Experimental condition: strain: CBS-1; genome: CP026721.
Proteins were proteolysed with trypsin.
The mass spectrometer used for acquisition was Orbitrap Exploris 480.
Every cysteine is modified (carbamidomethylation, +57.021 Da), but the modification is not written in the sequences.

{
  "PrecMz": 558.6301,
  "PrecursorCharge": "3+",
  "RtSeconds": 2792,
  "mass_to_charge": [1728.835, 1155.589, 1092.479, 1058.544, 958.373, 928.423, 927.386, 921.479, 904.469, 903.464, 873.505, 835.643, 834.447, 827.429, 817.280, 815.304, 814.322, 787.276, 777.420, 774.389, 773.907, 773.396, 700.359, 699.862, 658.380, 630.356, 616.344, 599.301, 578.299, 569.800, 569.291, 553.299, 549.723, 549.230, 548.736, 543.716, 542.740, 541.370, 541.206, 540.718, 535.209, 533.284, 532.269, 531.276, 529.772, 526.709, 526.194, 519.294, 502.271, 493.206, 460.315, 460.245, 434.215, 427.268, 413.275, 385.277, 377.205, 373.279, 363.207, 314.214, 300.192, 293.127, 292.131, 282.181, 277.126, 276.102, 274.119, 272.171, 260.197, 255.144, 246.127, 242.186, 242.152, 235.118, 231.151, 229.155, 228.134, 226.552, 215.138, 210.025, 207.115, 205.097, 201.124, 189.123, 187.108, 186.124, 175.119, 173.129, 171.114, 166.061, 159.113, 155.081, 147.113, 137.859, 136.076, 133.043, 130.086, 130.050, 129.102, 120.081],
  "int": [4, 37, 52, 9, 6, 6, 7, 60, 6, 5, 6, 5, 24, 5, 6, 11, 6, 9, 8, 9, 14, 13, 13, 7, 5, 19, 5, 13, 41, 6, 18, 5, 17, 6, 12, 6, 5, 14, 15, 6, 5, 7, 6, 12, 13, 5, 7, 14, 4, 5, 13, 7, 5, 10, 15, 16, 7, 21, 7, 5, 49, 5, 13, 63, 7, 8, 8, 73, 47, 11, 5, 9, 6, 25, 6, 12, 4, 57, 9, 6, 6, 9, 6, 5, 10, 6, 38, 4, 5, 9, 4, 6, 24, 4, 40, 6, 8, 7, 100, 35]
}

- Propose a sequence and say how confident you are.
  KFGSVPHSGFGLGVER [very strong, 99%]

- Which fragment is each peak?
  * 921.479 = y9
* 578.299 = y11++
* 175.119 = y1
* 1155.589 = y11
* 120.081 = immonium F
* 834.447 = y8
* 630.356 = y6
* 569.291 = y11-H2O++
* 519.294 = b5
* 529.772 = y10++
* 292.131 = internal-FGS
* 599.301 = b12-NH3++
* 773.396 = y15++
* 1058.544 = y10
* 777.420 = y7
* 274.119 = internal-FGS-H2O
* 377.205 = b7++
* 699.862 = y14++
* 904.469 = y9-H2O iso1
* 616.344 = b6
* 903.464 = y9-H2O
* 228.134 = internal-GLG
* 502.271 = b5-NH3

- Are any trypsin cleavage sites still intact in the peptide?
  1 (after K1).